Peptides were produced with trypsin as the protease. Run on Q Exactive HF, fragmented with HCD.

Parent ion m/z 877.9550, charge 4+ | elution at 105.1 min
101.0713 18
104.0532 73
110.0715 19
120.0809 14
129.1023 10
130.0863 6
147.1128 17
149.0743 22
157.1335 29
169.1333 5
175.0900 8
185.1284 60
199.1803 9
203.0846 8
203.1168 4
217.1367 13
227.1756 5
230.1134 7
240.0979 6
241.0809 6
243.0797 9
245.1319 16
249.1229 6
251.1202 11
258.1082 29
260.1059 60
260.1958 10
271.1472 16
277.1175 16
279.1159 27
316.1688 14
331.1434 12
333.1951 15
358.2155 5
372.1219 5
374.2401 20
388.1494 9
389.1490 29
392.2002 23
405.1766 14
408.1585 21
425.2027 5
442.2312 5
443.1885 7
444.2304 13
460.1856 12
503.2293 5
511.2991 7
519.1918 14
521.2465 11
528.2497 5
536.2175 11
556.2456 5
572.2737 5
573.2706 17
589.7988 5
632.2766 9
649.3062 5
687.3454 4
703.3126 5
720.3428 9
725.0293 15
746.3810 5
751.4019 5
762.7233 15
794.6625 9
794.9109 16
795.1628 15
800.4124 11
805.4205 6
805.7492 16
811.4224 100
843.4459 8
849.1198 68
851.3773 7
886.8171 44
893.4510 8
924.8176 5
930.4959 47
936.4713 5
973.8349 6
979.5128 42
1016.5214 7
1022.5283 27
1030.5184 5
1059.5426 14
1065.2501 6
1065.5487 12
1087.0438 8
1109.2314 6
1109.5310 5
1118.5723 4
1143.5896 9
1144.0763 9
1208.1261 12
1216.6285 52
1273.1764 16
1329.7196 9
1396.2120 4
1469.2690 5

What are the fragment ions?
147.1128: y1; 260.1958: y2; 374.2401: y3; 511.2991: y4; 1030.5184: y9; 751.4019: y13^2; 1118.5723: y20^2; 1216.6285: y22^2; 811.4224: y22^3; 1273.1764: y23^2; 849.1198: y23^3; 1329.7196: y24^2; 886.8171: y24^3; 930.4959: y25^3; 979.5128: y26^3; 1022.5283: y27^3; 185.1284: b2; 316.1688: b3; 444.2304: b4; 573.2706: b5; 720.3428: b6; 851.3773: b7; 129.1023: y1-H2O; 130.0863: y1-NH3; 1208.1261: y22-NH3^2; 556.2456: b5-NH3; 703.3126: b6-NH3; 1059.5426: b9-H2O; 157.1335: a2; 175.0900: AM-CO internal; 199.1803: IL-CO internal; 203.0846: AM internal; 217.1367: MI-CO internal; 227.1756: IL internal; 230.1134: QE-CO internal; 240.0979: QE-H2O internal; 245.1319: MI internal; 249.1229: EF-CO internal; 251.1202: FM-CO internal; 258.1082: QE internal; 260.1059: MQ internal; 277.1175: EF internal; 279.1159: FM internal; 331.1434: AMQ internal; 358.2155: MIL internal; 389.1490: MQE internal; 392.2002: FMI internal; 405.1766: QEF internal; 408.1585: EFM internal; 460.1856: AMQE internal; 521.2465: EFMI internal; 536.2175: MQEF internal; 101.0713: imm(Q); 104.0532: imm(M); 110.0715: imm(H); 120.0809: imm(F)

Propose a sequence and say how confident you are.
LAMQEFMILPVGASSFREAMRIGAEVYHNLK [99%]

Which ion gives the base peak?
The m/z 811.4224 peak is y22^3, meaning the last 22 residues (PVGASSFREAMRIGAEVYHNLK), charge 3+.

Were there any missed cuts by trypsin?
Yes, 2: after R17 and R21.